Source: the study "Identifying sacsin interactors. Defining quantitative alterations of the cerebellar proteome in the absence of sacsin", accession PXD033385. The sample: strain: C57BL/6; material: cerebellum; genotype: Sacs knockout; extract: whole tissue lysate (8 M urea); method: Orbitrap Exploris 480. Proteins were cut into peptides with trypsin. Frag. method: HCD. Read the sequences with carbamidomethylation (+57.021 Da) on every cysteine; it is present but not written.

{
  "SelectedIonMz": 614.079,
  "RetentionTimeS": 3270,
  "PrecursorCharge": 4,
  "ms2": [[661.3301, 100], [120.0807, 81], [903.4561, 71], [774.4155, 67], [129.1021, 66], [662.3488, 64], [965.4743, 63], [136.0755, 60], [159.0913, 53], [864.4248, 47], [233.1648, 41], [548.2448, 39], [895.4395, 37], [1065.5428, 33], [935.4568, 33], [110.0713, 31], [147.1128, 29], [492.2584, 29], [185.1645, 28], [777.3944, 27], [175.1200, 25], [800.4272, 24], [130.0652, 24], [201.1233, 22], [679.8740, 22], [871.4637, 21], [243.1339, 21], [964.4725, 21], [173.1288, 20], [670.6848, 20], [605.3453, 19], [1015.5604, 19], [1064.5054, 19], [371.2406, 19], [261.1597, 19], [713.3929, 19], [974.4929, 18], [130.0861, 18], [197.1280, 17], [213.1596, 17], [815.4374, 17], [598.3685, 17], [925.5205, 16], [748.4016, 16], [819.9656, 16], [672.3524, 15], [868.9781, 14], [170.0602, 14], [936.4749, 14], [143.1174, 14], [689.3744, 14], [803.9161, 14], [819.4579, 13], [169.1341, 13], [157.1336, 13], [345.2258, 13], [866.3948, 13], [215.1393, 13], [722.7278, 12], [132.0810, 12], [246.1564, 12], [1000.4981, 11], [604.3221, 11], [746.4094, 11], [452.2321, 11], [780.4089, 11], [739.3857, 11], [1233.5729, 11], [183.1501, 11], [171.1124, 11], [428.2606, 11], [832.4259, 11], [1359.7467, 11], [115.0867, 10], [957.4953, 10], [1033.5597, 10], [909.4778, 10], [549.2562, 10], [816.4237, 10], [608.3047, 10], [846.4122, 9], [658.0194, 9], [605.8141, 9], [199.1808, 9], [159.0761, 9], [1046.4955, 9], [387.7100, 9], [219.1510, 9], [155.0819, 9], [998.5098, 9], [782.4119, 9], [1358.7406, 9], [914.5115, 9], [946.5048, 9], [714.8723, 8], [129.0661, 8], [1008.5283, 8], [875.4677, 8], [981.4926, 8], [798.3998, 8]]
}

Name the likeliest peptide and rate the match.
WTTSQLLQHPFVTVDSNKPVR
Certainty: secure, 99%

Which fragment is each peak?
imm(H): 110.07
imm(F): 120.08
imm(W): 159.09
y1: 175.12
y3: 371.24
b11-H2O²⁺: 661.33
y12²⁺: 679.87
y19³⁺: 722.73
y13²⁺: 748.40
y7-NH3: 798.40
y14-NH3²⁺: 803.92
y7: 815.44
y15²⁺: 868.98
y8: 914.51
y16²⁺: 925.52
y9: 1015.56
y12: 1358.74
y12+i: 1359.75
Likely also present: RFDEILEASDGIM[+15.9949]VAR [z=3] - y2 246.16, y3 345.23, y4 492.26, b4 548.24, y5 605.35, b6 774.42, y7 777.39, y8 864.42, b7 903.46, y9 935.46, b8 974.49, y10 1064.51, b11 1233.57